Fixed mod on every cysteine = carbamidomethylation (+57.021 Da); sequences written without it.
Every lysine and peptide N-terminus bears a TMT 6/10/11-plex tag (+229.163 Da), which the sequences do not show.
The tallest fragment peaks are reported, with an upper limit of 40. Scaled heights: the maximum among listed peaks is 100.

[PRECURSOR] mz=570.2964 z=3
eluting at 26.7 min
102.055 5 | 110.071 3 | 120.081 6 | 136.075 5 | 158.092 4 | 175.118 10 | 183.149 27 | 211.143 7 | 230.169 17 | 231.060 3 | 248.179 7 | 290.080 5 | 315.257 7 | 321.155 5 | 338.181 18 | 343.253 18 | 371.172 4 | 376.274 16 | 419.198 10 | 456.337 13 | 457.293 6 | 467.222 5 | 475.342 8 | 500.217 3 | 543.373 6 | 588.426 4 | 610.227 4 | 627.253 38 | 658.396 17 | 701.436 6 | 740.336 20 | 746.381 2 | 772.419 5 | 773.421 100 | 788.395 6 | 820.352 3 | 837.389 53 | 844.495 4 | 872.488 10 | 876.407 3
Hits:
#1 ILSDDVPICEYR (confidence 99%)
Molecular formula: C72[13C]4H122N17[15N]O24S; Calculated monoisotopic mass: 1707.8705 Da; Precursor mass error: -1.8 ppm; Explained intensity: 85%; Backbone bonds with an ion: 11 of 11; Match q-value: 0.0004; Protein's organism: Gallus gallus; Precursor neutral mass: 1707.867 Da; Order taken from the database: none
Fragment assignments: b5 (773.421); y6 (837.389); y4 (627.253); internal-PI-28 (183.149); y5 (740.336); y2 (338.181); b1 (343.253); b4 (658.396); cleaved tag (230.169); b2 (456.337); y1 (175.118); b6 (872.488); y6(2+) (419.198); internal-PI (211.143); a1 (315.257); b3 (543.373); imm(Y) (136.075); internal-CE (290.080); y2-17 (321.155); y3 (467.222); imm(E) (102.055); internal-PIC (371.172); y4-17 (610.227); a6 (844.495); y1-17 (158.092); internal-PICE (500.217); internal-DD (231.060)

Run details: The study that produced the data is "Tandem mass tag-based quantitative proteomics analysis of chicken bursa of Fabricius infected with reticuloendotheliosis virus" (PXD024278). Sample from Gallus gallus. Conditions of this sample: strain: specific-pathogen-free chicken; material: bursa of Fabricius; fraction: 5. The protease used was trypsin. The instrument in this experiment was Q Exactive Plus; ions were fragmented by HCD.